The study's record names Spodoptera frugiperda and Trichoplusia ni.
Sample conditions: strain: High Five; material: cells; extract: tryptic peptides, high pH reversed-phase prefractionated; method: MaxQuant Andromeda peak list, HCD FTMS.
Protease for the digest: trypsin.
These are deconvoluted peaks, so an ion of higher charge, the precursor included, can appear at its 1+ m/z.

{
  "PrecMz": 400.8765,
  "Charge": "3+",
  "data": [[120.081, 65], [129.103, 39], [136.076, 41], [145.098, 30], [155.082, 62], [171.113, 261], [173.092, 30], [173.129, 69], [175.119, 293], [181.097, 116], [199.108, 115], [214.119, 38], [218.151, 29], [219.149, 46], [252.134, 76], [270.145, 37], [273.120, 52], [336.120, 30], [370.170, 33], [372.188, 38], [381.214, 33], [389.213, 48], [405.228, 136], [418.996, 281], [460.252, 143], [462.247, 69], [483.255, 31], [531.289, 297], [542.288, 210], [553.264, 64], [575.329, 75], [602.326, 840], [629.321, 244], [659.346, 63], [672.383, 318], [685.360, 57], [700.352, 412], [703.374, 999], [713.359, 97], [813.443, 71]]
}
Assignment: QATSIASHMVR (secure, 99%)
Elemental formula: C49H85N17O16S | Calculated mass: 1199.6081 Da | Share of listed intensity explained: 24% | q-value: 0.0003 | From protein: Uncharacterized protein LOC113504345 isoform X1 (LOC113504345, A0A7E5WNX0) | Protein positions: 1320-1330 | Species: Trichoplusia ni | Precursor neutral mass: 1199.608 Da | Residues the ladder does not order: Q1-S4, M9-V10
Annotation: 175.119 is y(1); 370.170 is b(4)-H2O; 405.228 is y(3); 483.255 is b(5)-H2O; 542.288 is y(4); 629.321 is y(5); 700.352 is y(6); 813.443 is y(7)